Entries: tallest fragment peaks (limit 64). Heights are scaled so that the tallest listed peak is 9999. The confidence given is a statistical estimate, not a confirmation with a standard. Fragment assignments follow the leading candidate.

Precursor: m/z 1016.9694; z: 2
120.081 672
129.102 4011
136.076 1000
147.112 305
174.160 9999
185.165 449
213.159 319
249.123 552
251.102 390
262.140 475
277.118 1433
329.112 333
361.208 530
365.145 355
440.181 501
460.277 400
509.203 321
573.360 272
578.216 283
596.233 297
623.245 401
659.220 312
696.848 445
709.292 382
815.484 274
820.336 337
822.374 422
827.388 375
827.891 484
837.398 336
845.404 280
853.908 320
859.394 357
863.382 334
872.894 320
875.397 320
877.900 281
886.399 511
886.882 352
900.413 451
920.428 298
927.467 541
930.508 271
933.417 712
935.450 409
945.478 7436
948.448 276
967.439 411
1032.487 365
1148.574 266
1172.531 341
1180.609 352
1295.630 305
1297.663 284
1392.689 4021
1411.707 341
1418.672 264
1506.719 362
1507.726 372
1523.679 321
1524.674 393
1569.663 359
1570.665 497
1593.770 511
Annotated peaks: 120.081 imm F, 129.102 y(1)-H2O, 136.076 imm Y, 147.112 y(1), 249.123 a(2), 262.140 y(2), 277.118 b(2), 361.208 y(3), 365.145 internal-YSN, 440.181 b(3), 460.277 y(4), 509.203 b(4)-H2O, 573.360 y(5), 623.245 b(5)-H2O, 696.848 y(12)++, 815.484 y(7), 930.508 y(8), 1180.609 y(10), 1295.630 y(11), 1392.689 y(12), 1506.719 y(13), 1507.726 y(13) isotope, 1593.770 y(14)
Possible peptides:
1. FEYSNPDYSDLEIVVDK [99%]
Mods: none
Formula: C92H133N19O33
Monoisotopic mass: 2031.9313 Da
Error: -3.5 ppm
Share of listed intensity explained: 36%
Backbone bonds with an ion: 13 of 16
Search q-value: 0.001
From protein: Dipeptidyl peptidase 3 (CAALFM_C603960WA, A0A1D8PQB4)
Location: 587-603
Neutral mass: 2031.924 Da

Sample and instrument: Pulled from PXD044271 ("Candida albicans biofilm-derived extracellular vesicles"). Origin (species): Candida albicans. Sample conditions: strain: SC5314; material: biofilm-derived extracellular vesicles; medium: RPMI 1640 with HEPES; time: 48 h biofilm growth. Proteins were proteolysed with trypsin. Run on Q Exactive HF.